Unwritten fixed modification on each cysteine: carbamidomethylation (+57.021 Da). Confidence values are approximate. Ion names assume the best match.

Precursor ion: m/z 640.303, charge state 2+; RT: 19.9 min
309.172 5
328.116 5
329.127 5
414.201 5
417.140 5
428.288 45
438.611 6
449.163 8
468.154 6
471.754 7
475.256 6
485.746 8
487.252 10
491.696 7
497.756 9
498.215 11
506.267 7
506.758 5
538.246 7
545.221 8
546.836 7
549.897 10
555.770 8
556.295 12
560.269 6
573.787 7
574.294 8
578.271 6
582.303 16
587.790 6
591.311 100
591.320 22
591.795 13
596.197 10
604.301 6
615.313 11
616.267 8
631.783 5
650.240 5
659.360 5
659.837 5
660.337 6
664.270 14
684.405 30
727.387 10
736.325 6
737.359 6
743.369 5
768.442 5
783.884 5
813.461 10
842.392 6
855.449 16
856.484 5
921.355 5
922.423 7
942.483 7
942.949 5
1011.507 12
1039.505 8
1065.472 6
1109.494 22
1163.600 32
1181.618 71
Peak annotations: y4 428.288, y6 +QQ 684.405, y7 +E 813.461, y8 +E 942.483, y8++ 471.754, y9 +S[+79.9663] 1109.494, b5 596.197, y9-H3PO4 1011.507, y9-H3PO4++ 506.267, b5-H3PO4 498.215, b9-H3PO4 922.423, prec-H3PO4++ 591.311, prec-NH3++ 631.783
Best candidate: AVS[+79.9663]EEQQPALK
Confidence: 99%
PTMs: phosphorylation on S3
Calculated monoisotopic mass: 1278.5857 Da
Backbone bonds with an ion: 5 of 10
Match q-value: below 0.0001
Organism: Homo sapiens
Measured neutral mass: 1278.591 Da

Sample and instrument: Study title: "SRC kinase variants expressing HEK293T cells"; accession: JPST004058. Material from Homo sapiens was analysed. Experimental condition: strain: HEK293T; material: cell lysate; extract: TiO2 phosphopeptide enrichment. Digestion protease: trypsin.